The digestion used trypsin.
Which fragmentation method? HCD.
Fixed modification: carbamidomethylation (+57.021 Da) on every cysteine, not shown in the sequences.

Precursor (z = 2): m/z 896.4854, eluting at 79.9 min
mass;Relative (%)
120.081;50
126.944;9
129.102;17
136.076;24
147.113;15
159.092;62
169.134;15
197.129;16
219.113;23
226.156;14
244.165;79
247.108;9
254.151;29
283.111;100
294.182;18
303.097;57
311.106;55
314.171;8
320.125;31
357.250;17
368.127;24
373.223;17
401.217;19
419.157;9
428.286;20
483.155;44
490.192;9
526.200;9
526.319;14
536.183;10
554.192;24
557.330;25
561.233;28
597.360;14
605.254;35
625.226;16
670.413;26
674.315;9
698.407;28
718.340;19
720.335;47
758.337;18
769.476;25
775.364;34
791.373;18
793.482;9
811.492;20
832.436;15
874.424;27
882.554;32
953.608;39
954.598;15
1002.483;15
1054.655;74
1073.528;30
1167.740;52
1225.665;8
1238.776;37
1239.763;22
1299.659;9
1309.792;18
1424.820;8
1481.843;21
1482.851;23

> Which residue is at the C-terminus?
Residue: lysine (K).

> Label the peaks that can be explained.
147.113 y(1) +K | 244.165 y(2) +P | 357.250 y(3) +L | 428.286 y(4) +A | 557.330 y(5) +E | 670.413 y(6) +L | 769.476 y(7) +V | 882.554 y(8) +L | 953.608 y(9) +A | 1054.655 y(10) +T | 1167.740 y(11) +L | 1238.776 y(12) +A | 1309.792 y(13) +A | 1424.820 y(14) +D | 1481.843 y(15) +G | 311.106 b(2) +M(ox)Y | 368.127 b(3) +G | 483.155 b(4) +D | 554.192 b(5) +A | 625.226 b(6) +A | 129.102 y(1)-H2O | 226.156 y(2)-H2O | 247.108 b(2)-CH4SO | 419.157 b(4)-CH4SO | 490.192 b(5)-CH4SO | 536.183 b(5)-H2O | 561.233 b(6)-CH4SO | 674.315 b(7)-CH4SO | 775.364 b(8)-CH4SO | 283.111 a(2) | 526.200 a(5) | 314.171 LEA internal | 136.076 Imm-Y | 1482.851 y(15)+i

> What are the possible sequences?
M(ox)YGDAALTALVLEALPK, probability 99%

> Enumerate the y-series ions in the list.
y1, y2, y3, y4, y5, y6, y7, y8, y9, y10, y11, y12, y13, y14 and y15.

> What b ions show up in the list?
b2, b3, b4, b5 and b6.

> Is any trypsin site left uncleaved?
Count: 0.